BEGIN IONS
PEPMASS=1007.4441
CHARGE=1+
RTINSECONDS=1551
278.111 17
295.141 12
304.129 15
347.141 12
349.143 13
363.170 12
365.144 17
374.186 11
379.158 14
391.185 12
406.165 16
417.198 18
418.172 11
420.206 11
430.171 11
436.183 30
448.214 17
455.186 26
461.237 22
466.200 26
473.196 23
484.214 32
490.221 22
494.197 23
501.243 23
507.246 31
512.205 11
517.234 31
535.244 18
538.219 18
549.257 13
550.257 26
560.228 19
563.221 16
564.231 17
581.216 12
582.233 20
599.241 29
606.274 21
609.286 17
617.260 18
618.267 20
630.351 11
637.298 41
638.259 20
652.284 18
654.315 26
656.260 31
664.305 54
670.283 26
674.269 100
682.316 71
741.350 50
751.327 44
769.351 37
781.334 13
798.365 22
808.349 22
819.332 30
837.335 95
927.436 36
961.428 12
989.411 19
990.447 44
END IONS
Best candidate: AVYGGSFSGY
How sure: 0.99
Elemental formula: C47H62N10O15 | Calculated monoisotopic mass: 1006.4396 Da | Share of listed intensity explained: 54% | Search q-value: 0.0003 | Source protein: Immunoglobulin heavy variable 4-34 (IGHV4-34, P06331) | Location: 49-58 | Species: Homo sapiens | Measured neutral mass: 1006.437 Da
Peak assignments: [(473.196, "y4"), (560.228, "y5"), (617.260, "y6"), (674.269, "y7"), (837.335, "y8"), (391.185, "b4"), (448.214, "b5"), (535.244, "b6"), (682.316, "b7"), (769.351, "b8"), (455.186, "y4-H2O"), (599.241, "y6-H2O"), (656.260, "y7-H2O"), (819.332, "y8-H2O"), (517.234, "b6-H2O"), (664.305, "b7-H2O"), (751.327, "b8-H2O"), (808.349, "b9-H2O"), (507.246, "a6"), (654.315, "a7"), (741.350, "a8"), (989.411, "p-H2O"), (278.111, "internal YGG"), (349.143, "internal GGSF"), (365.144, "internal YGGS"), (379.158, "internal GSFS")]

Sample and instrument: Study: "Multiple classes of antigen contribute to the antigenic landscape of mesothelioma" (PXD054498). The specimen is from Homo sapiens. Recorded for this sample: material: pleural effusion cells; clinical group: epithelioid malignant pleural mesothelioma; extract: HLA class I peptides (W6/32 immunoprecipitation). Digestion enzyme: none used. Tandem mass spectra were obtained on Bruker Daltonics timsTOF series.